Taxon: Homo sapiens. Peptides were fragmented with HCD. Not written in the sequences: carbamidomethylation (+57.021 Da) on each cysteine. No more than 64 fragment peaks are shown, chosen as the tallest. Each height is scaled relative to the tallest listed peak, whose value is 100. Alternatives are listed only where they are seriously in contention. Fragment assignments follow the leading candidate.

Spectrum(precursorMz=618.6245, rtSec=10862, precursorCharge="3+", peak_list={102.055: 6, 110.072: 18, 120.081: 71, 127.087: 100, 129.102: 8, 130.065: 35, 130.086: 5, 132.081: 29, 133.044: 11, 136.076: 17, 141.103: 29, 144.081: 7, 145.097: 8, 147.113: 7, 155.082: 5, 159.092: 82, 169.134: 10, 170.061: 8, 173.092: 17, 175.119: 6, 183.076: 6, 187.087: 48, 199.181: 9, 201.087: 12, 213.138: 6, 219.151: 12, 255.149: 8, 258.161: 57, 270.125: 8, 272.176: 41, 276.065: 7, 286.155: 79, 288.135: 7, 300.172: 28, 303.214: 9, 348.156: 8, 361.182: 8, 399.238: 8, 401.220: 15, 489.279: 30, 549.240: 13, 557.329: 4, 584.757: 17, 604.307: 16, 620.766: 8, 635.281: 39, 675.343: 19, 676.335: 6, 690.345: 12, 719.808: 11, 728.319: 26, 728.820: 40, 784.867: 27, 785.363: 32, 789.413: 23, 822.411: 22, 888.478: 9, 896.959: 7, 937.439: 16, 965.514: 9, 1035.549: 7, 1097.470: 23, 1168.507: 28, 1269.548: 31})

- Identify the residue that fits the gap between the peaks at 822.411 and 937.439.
  The two peaks differ by 115.028; this matches aspartate (D), residue mass 115.027.

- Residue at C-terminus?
  Lysine (K).

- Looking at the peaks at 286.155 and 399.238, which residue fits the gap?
  The difference is 113.083, which corresponds to leucine or isoleucine (L/I), residue mass 113.084.

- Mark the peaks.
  {"102.055": "immonium E", "120.081": "immonium F", "129.102": "y1-H2O", "130.086": "y1-NH3", "133.044": "immonium C(cam)", "145.097": "int(TA-CO)", "147.113": "y1", "155.082": "int(TA-H2O)", "159.092": "immonium W", "173.092": "int(TA)", "258.161": "a2", "270.125": "int(WT-H2O)", "272.176": "int(WL-CO)", "276.065": "int(CD)", "286.155": "b2", "288.135": "int(WT)", "300.172": "int(WL)", "303.214": "y2", "399.238": "b3", "401.220": "int(LWT)", "489.279": "y4", "549.240": "y9++", "584.757": "y10++", "604.307": "y5", "635.281": "y11++", "675.343": "y6", "719.808": "y12-NH3++", "728.319": "y12++", "728.820": "y12++ M+1", "784.867": "y13++", "785.363": "y13++ M+1", "822.411": "y7", "937.439": "y8", "1097.470": "y9", "1168.507": "y10", "1269.548": "y11"}

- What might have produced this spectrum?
    VWLWTACDFADGERK, very high

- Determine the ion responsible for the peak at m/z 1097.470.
  You are looking at y9 at m/z 1097.470, which corresponds to the last 9 residues (CDFADGERK), charge 1+.